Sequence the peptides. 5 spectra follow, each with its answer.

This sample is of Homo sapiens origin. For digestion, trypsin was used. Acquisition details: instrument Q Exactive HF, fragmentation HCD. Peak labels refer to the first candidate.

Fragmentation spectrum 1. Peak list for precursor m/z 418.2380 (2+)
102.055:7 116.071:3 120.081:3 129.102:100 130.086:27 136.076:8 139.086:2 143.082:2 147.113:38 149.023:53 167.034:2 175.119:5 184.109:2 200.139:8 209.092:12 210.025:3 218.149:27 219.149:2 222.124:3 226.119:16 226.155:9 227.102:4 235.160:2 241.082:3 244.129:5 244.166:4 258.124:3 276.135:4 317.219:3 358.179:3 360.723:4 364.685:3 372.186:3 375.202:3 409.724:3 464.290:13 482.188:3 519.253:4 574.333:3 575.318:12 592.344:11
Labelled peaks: 129.102 is y1-H2O, 147.113 is y1, 218.149 is y2, 130.086 is y1-NH3, 226.119 is b2-H2O, 464.290 is y4, 575.318 is y5-NH3, 592.344 is y5, 200.139 is y2-H2O, 244.129 is b2, 360.723 is y6²⁺, 227.102 is b2-NH3, 519.253 is b4, 276.135 is internal QF, 120.081 is F immonium, 375.202 is internal QFV, 317.219 is y3, 409.724 is precursor-NH3²⁺, 372.186 is b3
Match: DKQFVAK (0.99)
Molecular formula: C38H62N10O11 | Precursor error: +1.8 ppm | Share of listed intensity explained: 68% | Cleavages seen: 6 of 6 | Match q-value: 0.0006 | Organism: Homo sapiens

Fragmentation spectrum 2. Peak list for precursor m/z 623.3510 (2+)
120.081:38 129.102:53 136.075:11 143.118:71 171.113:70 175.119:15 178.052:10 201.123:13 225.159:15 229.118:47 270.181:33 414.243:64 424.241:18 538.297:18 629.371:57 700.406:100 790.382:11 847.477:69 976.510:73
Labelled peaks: 700.406 is y7, 976.510 is y9, 143.118 is a2, 171.113 is b2, 847.477 is y8, 414.243 is y4, 629.371 is y6, 229.118 is internal VE, 120.081 is F immonium, 270.181 is b3, 538.297 is y10²⁺, 424.241 is y8²⁺, 175.119 is y1, 201.123 is internal VE-CO
Match: GIVEFASKPAAR (0.99)
Molecular formula: C56H92N16O16 | Precursor error: -0.2 ppm | Share of listed intensity explained: 87% | Cleavages seen: 7 of 11 | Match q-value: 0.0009 | Organism: Homo sapiens

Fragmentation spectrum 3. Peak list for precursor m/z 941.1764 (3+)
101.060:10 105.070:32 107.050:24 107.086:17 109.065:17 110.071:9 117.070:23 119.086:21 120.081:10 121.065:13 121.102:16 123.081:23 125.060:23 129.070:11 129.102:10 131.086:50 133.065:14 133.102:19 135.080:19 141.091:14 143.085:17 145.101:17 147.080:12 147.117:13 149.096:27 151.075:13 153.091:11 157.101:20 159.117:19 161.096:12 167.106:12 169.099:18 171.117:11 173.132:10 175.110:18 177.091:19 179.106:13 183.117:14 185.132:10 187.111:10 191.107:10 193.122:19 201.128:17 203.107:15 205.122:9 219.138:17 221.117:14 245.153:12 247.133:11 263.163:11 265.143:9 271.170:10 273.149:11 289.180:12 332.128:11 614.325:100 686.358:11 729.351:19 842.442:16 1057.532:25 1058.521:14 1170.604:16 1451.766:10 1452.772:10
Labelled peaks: 614.325 is y5, 1057.532 is y9, 729.351 is y6, 842.442 is y7, 1170.604 is y10, 686.358 is b7, 1452.772 is y13 M+1, 1451.766 is y13
Match: AAMEALVVEVTKQPAIISQLDPVNER (0.90)
Molecular formula: C123H209N33O40S | Precursor error: +0.7 ppm | Share of listed intensity explained: 19% | Cleavages seen: 7 of 25 | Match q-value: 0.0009 | Organism: Homo sapiens

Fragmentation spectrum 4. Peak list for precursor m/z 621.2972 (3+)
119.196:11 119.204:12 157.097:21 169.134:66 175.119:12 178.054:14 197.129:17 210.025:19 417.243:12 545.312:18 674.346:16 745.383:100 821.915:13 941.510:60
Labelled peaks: 745.383 is y6, 169.134 is internal PV-CO, 941.510 is y8, 157.097 is a2, 545.312 is y4, 197.129 is internal PV, 674.346 is y5, 417.243 is y3, 175.119 is y1
Match: SPSDSSTASTPVAEQIER (0.90)
Molecular formula: C75H124N22O33 | Precursor error: -0.2 ppm | Share of listed intensity explained: 82% | Cleavages seen: 6 of 17 | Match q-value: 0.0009 | Organism: Homo sapiens

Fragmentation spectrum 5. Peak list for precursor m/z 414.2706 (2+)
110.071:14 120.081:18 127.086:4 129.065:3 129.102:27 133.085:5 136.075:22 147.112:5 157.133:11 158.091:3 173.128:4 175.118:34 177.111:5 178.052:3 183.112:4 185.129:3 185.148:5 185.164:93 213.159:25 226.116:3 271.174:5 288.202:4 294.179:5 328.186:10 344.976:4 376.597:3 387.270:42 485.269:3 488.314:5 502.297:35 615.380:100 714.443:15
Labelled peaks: 615.380 is y5, 185.164 is a2, 387.270 is y3, 502.297 is y4, 175.118 is y1, 213.159 is b2, 714.443 is y6, 328.186 is internal VID, 271.174 is y2-NH3, 288.202 is y2, 485.269 is y4-NH3, 158.091 is y1-NH3
Match: LVIDVIR (0.98)
Molecular formula: C38H70N10O10 | Precursor error: -1.2 ppm | Share of listed intensity explained: 71% | Cleavages seen: 6 of 6 | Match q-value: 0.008 | Organism: Homo sapiens